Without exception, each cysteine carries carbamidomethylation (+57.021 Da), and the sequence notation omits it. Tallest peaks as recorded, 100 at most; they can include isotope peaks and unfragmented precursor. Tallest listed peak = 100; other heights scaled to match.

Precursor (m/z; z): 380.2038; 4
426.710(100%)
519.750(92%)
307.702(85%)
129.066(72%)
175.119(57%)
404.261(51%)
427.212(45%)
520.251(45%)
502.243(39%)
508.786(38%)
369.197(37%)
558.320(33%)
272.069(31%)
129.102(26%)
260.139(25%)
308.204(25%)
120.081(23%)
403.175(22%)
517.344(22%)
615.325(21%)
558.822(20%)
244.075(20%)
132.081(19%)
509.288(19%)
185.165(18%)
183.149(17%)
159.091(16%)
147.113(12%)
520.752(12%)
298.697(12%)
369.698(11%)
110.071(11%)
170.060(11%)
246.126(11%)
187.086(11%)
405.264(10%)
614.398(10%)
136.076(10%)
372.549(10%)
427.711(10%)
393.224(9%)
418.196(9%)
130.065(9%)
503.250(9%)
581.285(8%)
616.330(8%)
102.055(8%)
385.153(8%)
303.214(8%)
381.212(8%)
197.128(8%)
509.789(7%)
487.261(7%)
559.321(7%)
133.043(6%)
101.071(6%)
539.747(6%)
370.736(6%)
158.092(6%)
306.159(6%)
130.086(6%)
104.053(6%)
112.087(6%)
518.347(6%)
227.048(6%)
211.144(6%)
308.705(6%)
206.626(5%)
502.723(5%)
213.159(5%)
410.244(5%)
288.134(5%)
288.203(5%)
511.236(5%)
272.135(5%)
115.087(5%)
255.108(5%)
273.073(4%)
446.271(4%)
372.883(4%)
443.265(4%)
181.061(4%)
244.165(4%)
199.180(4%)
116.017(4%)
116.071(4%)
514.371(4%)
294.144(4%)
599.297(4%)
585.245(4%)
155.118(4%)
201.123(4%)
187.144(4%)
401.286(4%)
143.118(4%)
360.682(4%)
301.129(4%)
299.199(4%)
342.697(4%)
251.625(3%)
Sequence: ECLVMRDPLTKR
ID confidence: 99%
Not ruled out: none found
Chemical formula: C63H112N20O19S2 | Monoisotopic mass: 1516.7854 Da | Share of listed intensity explained: 39% | Protein match: RNA-binding protein Musashi homolog 1 (MSI1, O43347) | Protein positions: 48-59 | Precursor neutral mass: 1516.786 Da | Order taken from the database: E1-C2, R6-D7
Fragment annotation:
- 307.70: y5²⁺
- 175.12: y1
- 404.26: y3
- 502.24: int VMRD
- 508.79: y8²⁺
- 558.32: y9²⁺
- 272.07: b2-H2O
- 308.20: y5²⁺ iso1
- 403.18: int MRD
- 517.34: y4
- 558.82: y9²⁺ iso1
- 509.29: y8²⁺ iso1
- 298.70: y5-H2O²⁺
- 405.26: y3 iso1
- 614.40: y5
- 372.55: y9³⁺
- 503.25: int VMRD iso1
- 102.06: a1
- 385.15: b3-H2O
- 303.21: y2
- 509.79: y8²⁺ iso2
- 559.32: y9²⁺ iso2
- 133.04: imm(C(cam))
- 158.09: y1-NH3
- 104.05: imm(M)
- 112.09: imm(R-NH3)
- 518.35: y4 iso1
- 308.71: y5²⁺ iso2
- 410.24: y10³⁺
- 273.07: b2-H2O iso1
- 372.88: y9³⁺ iso1
- 443.27: y7²⁺
- 299.20: y5-H2O²⁺ iso1

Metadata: The sample was sourced from Homo sapiens. Digestion was done with trypsin. Fragmentation technique: HCD.